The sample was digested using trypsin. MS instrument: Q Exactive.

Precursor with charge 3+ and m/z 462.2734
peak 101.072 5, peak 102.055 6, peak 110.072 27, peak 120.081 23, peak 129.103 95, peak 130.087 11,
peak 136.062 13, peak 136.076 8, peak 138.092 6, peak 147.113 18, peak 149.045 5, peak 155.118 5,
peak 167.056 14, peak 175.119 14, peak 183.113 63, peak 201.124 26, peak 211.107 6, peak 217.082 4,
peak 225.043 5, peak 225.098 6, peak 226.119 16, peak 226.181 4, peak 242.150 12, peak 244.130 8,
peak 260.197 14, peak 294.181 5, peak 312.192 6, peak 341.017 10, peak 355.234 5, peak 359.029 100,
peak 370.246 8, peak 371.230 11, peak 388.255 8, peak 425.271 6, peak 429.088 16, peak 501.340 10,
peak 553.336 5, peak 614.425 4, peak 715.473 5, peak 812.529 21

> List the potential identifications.
  EVTDKPTLIQLK - firm

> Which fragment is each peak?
{"Q immonium": 101.072, "a(1)": 102.055, "y(1)-18": 129.103, "y(1)-17": 130.087, "y(1)": 147.113, "a(2)": 201.124, "b(2)-18": 211.107, "y(2)": 260.197, "int. PTL-18": 294.181, "int. PTL": 312.192, "int. LIQ": 355.234, "y(3)-18": 370.246, "y(3)-17": 371.230, "y(3)": 388.255, "y(4)": 501.340, "int. PTLIQ": 553.336, "y(5)": 614.425, "y(6)": 715.473, "y(7)": 812.529}

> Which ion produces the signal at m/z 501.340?
The m/z 501.340 peak is y(4), meaning the last 4 residues (IQLK), charge 1+.

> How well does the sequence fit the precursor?
The calculated m/z comes out at 462.2731, for an error of +0.7 ppm.